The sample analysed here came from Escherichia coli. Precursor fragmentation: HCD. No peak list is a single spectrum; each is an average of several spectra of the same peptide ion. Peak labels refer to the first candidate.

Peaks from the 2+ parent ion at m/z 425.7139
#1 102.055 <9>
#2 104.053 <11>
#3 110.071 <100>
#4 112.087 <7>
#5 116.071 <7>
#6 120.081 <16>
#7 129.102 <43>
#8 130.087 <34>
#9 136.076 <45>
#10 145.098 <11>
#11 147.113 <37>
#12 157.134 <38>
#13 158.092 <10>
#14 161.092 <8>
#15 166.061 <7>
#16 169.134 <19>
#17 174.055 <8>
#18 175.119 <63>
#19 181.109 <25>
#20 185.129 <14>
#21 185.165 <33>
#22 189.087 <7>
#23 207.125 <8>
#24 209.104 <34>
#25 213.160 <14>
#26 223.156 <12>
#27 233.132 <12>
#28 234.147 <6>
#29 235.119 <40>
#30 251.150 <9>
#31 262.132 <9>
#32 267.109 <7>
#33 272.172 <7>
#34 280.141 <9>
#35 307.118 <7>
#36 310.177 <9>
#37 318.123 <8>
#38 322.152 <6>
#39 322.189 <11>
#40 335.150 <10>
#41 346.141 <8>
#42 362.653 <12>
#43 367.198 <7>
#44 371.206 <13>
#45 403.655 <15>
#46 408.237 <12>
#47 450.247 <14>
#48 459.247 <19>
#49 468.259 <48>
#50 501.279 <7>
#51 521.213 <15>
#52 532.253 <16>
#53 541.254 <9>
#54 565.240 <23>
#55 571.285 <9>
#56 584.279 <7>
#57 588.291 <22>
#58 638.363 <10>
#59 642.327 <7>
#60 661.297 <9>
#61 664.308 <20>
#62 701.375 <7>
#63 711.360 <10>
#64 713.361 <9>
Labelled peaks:
y1 +K: 147.113
y2 +Y: 310.177
y3 +G: 367.198
y5 +FG: 571.285
y6 +A: 642.327
y7 +A: 713.361
b2 +HA: 209.104
b3 +A: 280.141
b6 +FGG: 541.254
y1-H2O: 129.102
y1-NH3: 130.087
b3-H2O: 262.132
a2: 181.109
immonium H: 110.071
immonium F: 120.081
immonium Y: 136.076
Peptide call: HAAFGGYK, 0.99
Elemental formula: C40H55N11O10
Backbone bonds with an ion: 6 of 7
Organism: Escherichia coli
Order taken from the database: F4-G5